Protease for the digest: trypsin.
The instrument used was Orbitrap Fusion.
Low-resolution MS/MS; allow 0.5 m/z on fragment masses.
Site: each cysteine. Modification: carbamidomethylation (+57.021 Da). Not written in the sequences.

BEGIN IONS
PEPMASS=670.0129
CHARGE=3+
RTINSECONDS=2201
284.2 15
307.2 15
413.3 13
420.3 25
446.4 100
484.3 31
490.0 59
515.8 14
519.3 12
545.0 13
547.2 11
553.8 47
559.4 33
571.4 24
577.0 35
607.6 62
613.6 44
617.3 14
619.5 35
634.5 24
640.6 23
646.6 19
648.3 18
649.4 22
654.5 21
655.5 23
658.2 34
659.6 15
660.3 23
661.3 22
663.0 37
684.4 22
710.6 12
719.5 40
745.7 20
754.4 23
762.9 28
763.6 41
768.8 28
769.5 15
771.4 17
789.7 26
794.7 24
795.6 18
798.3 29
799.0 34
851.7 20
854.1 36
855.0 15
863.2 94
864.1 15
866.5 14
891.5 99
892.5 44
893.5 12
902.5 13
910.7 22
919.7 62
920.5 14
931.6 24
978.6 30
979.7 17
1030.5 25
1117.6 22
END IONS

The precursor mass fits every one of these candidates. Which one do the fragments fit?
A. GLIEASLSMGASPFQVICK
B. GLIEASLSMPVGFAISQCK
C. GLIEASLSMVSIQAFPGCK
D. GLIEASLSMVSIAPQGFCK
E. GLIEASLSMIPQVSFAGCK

A fits best. The number of matched b and y ions is 25 for A, 17 for B, 17 for C, 17 for D and 17 for E.

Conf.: 99%
Annotation:
ion	m/z
y(7)++	446.4
y(7)	891.5
y(16)++	863.2
b(13)++	607.6
y(17)++	919.7
y(8)++	490.0
y(10)++	553.8
y(7) isotope	892.5
y(13)++	719.5
y(12)++	663.0
y(11)++	619.5
b(12)++	559.4
b(5)	484.3
y(8)	978.6
y(15)++	798.3
y(14)++	762.9
b(11)	1030.5
y(3)	420.3
b(18)++	931.6
b(6)	571.4
b(12)	1117.6
b(7)	684.4
b(17)++	851.7
b(15)++	745.7
b(8)	771.4
y(8) isotope	979.7
y(2)	307.2
b(3)	284.2
b(11)++	515.8
b(4)	413.3
b(9)	902.5
y(4)	519.3